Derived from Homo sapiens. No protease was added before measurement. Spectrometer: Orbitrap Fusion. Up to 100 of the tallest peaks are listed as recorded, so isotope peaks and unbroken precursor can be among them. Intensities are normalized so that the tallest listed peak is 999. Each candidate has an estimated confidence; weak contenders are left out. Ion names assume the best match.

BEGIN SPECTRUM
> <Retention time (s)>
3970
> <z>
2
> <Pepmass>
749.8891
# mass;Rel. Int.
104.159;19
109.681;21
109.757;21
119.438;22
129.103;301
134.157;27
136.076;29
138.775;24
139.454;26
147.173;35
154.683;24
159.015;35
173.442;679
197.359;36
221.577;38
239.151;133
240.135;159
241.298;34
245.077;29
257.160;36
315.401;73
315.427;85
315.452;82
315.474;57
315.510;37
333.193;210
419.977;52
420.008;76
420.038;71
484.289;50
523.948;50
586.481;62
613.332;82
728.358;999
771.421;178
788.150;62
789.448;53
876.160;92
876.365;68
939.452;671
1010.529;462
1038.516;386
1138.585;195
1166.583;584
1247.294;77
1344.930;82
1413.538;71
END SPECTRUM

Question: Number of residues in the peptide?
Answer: The peptide is 12 residues long.

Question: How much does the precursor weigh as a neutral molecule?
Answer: 1497.764 Da, i.e. (m/z − 1.00728) × 2.

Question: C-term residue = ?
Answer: Tryptophan (W).

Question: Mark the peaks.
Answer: 333.193 [y2] | 771.421 [y6] | 245.077 [b2] | 613.332 [b5] | 728.358 [b6] | 939.452 [b8] | 1038.516 [b9] | 1166.583 [b10] | 1010.529 [a9] | 1138.585 [a10] | 257.160 [int. QK] | 484.289 [int. VRLD]

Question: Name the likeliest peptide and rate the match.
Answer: DEVRLDPNVQKW
Confidence: 99%

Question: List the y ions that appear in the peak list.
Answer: y2 and y6.

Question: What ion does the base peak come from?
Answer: The ion b6 gives the peak at m/z 728.358; it corresponds to the first 6 residues (DEVRLD), charge 1+.